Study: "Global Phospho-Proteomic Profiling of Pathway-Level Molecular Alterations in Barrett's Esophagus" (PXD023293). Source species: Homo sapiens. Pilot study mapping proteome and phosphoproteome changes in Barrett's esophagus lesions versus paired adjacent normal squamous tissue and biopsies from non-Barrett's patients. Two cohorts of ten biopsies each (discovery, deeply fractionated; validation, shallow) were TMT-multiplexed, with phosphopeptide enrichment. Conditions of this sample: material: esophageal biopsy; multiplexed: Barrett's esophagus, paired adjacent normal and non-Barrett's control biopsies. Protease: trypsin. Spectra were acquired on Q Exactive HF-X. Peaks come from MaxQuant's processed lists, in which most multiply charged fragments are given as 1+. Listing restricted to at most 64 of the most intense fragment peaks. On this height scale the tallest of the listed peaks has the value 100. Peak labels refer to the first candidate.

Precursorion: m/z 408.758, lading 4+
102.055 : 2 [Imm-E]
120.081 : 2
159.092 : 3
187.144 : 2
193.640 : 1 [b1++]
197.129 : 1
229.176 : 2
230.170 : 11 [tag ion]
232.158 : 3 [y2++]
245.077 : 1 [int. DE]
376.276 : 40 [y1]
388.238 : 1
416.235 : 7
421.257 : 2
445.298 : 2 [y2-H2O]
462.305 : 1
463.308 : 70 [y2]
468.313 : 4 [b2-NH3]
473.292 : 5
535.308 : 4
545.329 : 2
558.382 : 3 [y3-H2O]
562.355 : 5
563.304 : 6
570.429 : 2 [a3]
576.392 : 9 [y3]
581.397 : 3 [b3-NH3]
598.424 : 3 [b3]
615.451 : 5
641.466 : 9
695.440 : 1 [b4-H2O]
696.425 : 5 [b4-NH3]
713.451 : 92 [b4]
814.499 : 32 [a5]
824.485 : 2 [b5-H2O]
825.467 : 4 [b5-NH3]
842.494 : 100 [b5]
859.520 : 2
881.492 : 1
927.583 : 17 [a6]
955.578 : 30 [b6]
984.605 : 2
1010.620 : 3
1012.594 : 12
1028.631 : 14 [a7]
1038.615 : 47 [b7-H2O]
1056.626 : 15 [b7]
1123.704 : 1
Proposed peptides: {"[TMT6plex]-RVLDELTLSK[TMT6plex]": "99%"}
Modified residues: a TMT 6/10/11-plex tag on the N-terminus and a TMT 6/10/11-plex tag on K10; Molecular formula: C67[13C]8H132N16[15N]2O21; Monoisotopic mass: 1631.0024 Da; Explained intensity: 87%; Bonds covered: 8 of 9; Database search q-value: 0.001; Protein: Keratin, type I cytoskeletal 13 (KRT13, P13646); Position in protein: 213-222; Residues whose order the peaks leave open: V2-L3